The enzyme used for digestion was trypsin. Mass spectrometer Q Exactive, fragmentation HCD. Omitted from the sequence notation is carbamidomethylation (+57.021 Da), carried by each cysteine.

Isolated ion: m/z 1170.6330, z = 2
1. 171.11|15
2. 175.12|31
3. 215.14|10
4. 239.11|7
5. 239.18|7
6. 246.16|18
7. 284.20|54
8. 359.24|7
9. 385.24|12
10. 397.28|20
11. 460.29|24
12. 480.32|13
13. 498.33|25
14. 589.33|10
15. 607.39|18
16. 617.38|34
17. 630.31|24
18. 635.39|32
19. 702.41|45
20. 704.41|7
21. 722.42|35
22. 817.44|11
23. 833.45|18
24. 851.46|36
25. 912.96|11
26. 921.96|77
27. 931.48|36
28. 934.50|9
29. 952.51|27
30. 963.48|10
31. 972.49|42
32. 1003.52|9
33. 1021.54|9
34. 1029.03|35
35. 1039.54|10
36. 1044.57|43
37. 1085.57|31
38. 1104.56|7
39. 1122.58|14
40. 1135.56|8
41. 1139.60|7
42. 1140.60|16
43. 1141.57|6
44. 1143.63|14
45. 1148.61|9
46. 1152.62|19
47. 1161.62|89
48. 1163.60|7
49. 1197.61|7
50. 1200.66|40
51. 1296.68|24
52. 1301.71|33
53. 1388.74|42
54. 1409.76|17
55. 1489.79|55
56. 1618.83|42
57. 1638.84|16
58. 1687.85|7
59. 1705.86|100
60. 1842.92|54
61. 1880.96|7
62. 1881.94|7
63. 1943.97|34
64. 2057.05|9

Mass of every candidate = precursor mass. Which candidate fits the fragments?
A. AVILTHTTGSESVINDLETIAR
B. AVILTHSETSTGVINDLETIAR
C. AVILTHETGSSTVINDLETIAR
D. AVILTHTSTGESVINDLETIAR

B
Matched b and y ions per candidate: 28 for A, 38 for B, 28 for C and 28 for D.

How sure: probable
Annotated peaks:
ion	m/z
y1	175.12
y2	246.16
y3	359.24
y4	460.29
y5	589.33
y6	702.41
y7	817.44
y8	931.48
y9	1044.57
y10	1143.63
y11	1200.66
y12	1301.71
y13	1388.74
y14	1489.79
y15	1618.83
y16	1705.86
y17	1842.92
y17²⁺	921.96
y18	1943.97
y18²⁺	972.49
y19	2057.05
y19²⁺	1029.03
y20²⁺	1085.57
b2	171.11
b3	284.20
b4	397.28
b5	498.33
b6	635.39
b7	722.42
b8	851.46
b9	952.51
b10	1039.54
b11	1140.60
b12	1197.61
b13	1296.68
b14	1409.76
b16	1638.84
b18	1880.96
y16-H2O	1687.85
y17-H2O²⁺	912.96
y18-H2O²⁺	963.48
b5-H2O	480.32
b6-H2O	617.38
b7-H2O	704.41
b8-H2O	833.45
b9-H2O	934.50
b10-H2O	1021.54
b11-H2O	1122.58
a6	607.39
parent-H2O²⁺	1161.62
internal-LT	215.14
internal-TH	239.11